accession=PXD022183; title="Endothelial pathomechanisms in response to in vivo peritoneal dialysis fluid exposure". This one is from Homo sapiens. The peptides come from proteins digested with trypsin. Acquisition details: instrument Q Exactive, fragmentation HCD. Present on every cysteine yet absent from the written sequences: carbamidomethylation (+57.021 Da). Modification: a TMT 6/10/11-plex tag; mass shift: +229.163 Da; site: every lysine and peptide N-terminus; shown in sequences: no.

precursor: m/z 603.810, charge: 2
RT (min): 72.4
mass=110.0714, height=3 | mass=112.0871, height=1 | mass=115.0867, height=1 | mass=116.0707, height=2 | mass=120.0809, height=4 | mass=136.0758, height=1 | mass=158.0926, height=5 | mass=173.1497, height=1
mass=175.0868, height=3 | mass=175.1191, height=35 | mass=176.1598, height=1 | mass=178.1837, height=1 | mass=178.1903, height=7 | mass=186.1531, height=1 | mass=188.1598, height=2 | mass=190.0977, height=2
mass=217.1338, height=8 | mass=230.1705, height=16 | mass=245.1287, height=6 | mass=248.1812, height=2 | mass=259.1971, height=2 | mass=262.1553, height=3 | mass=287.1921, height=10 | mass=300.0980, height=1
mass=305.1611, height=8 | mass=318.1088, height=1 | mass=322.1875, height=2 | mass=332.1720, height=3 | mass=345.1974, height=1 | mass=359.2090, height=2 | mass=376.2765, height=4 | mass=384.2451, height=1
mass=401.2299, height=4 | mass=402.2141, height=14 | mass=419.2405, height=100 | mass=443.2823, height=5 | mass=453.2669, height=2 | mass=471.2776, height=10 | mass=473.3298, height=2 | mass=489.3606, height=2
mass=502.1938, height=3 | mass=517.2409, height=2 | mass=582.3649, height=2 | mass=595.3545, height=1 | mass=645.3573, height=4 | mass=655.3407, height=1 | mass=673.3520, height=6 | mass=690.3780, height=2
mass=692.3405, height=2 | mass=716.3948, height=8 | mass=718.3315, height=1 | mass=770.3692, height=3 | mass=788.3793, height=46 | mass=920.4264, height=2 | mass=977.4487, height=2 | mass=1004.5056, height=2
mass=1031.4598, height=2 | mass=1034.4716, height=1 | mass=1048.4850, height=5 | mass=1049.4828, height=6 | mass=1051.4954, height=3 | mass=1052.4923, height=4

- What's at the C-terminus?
  Arginine (R)

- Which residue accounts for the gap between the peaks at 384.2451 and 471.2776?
  The gap comes to 87.0325. The residue that fits is serine (S), residue mass 87.0320.

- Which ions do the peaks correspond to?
  y1 at 175.1191, y2 at 322.1875, y3 at 419.2405, y7 at 920.4264, b1 at 287.1921, b2 at 384.2451, b3 at 471.2776, b4 at 673.3520, b5 at 788.3793, y1-17 at 158.0926, y2-17 at 305.1611, y3-18 at 401.2299, y3-17 at 402.2141, y4-17 at 517.2409, y5-18 at 718.3315, b3-18 at 453.2669, b4-18 at 655.3407, b5-18 at 770.3692, a1 at 259.1971, a3 at 443.2823, a4 at 645.3573, internal PF-28 at 217.1338, internal PF at 245.1287, internal W(ox)D at 318.1088, internal PSW(ox)D at 502.1938, Imm-R-17 at 112.0871, Imm-F at 120.0809, tag ion at 230.1705

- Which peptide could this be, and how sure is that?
  GPSW(ox)DPFR (fairly high)

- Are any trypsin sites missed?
  Missed sites: 0.

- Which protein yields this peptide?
  Heat shock protein beta-1 (HSPB1, P04792), residues 13 to 20.

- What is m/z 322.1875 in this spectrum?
  m/z 322.1875 represents y2, namely the last 2 residues (FR), charge 1+.